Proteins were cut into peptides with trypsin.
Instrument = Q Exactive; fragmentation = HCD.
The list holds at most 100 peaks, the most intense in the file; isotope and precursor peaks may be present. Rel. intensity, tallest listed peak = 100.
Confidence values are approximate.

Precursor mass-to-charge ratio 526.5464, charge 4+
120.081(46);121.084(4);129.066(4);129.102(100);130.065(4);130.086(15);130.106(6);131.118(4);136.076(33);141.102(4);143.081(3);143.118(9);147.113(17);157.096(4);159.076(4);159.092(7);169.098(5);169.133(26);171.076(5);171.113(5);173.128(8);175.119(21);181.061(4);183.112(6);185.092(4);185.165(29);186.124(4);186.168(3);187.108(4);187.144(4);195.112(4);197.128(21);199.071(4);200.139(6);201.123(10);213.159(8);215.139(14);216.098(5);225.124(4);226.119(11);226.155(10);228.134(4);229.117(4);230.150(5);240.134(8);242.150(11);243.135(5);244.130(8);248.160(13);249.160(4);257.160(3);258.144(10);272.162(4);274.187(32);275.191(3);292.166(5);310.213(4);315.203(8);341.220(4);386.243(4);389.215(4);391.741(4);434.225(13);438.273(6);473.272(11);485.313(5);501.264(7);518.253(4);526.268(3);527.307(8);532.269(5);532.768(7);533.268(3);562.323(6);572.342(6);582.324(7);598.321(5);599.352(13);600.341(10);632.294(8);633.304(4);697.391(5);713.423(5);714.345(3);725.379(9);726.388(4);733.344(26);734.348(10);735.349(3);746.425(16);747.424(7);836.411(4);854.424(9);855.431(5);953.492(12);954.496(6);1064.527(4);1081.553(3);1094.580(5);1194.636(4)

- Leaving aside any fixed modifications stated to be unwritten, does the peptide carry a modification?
  No.

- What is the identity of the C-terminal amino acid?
  K (lysine).

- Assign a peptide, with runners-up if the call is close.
  IVDKSGLPVIQVEYKGETK
Match confidence: 99%

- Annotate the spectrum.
  129.102,y_1-H2O
130.086,y_1-NH3
130.106,y_1-H2O isotope
136.076,Y immonium
147.113,y_1
185.165,a_2
186.168,a_2 isotope
213.159,b_2
230.150,y_2-H2O
240.134,int SGL-H2O
248.160,y_2
258.144,int SGL
272.162,b_5 2+
310.213,int LPV
341.220,int VIQ
434.225,y_4
438.273,b_4-H2O
532.269,y_9-H2O 2+
532.768,y_9-NH3 2+
533.268,y_9-NH3 2+ isotope
562.323,y_5
572.342,a_6
582.324,b_6-H2O
600.341,b_6
713.423,b_7
725.379,y_6
726.388,y_6 isotope
836.411,y_7-H2O
854.424,y_7
855.431,y_7 isotope
953.492,y_8
954.496,y_8 isotope
1064.527,y_9-NH3
1081.553,y_9
1194.636,y_10

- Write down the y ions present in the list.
  y1, y2, y4, y5, y6, y7, y8, y9 and y10.

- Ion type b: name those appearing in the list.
  b2, b5, b6 and b7.

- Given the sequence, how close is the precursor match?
  Error -2.8 ppm vs. calculated m/z 526.5479.

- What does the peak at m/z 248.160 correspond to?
  The ion at m/z 248.160 is y_2, corresponding to the last 2 residues (TK), charge 1+.